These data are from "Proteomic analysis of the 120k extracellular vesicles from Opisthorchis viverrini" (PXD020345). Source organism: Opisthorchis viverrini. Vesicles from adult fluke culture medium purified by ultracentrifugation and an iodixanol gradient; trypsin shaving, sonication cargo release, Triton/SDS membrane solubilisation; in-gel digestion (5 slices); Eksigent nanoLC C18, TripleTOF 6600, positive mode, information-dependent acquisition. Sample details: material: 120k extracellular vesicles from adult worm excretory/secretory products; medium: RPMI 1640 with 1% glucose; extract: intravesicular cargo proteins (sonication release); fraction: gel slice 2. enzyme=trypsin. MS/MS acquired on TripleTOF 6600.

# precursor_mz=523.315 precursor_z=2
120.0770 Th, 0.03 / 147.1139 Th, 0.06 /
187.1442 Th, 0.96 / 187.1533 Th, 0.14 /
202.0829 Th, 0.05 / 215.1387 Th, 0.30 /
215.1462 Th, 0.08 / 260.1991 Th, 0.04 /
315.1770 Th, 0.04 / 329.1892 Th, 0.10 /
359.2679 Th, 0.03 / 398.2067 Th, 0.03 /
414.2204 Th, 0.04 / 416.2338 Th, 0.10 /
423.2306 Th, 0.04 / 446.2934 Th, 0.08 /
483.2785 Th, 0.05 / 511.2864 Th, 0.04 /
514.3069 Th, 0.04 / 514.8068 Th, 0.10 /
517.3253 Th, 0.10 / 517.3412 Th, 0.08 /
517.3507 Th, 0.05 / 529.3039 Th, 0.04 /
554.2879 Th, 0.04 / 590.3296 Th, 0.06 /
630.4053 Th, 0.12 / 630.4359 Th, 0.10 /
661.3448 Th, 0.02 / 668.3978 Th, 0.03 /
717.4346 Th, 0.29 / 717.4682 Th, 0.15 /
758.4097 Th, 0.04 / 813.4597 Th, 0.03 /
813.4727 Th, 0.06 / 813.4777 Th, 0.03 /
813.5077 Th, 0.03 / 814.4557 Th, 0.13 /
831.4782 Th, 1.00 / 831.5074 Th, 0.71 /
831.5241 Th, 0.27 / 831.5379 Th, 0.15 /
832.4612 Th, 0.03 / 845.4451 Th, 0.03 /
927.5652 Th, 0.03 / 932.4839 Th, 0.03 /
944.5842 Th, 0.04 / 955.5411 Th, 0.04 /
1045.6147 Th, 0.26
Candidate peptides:
  TLNSLASVIK, 0.99
Modified residues: none
Molecular formula: C46H84N12O15
Explained intensity: 54%
Observed mass: 1044.615 Da
Assigned peaks:
- 147.11: y_1
- 187.14: a_2
- 202.08: internal NS
- 215.14: b_2
- 260.20: y_2
- 329.19: b_3
- 359.27: y_3
- 398.21: b_4-H2O
- 416.23: y_8++
- 446.29: y_4
- 511.29: b_5-H2O
- 514.31: parent-H2O++
- 514.81: parent-NH3++
- 517.34: y_5
- 529.30: b_5
- 630.41: y_6
- 717.43: y_7
- 813.48: y_8-H2O
- 814.46: y_8-NH3
- 831.51: y_8
- 927.57: y_9-NH3
- 944.58: y_9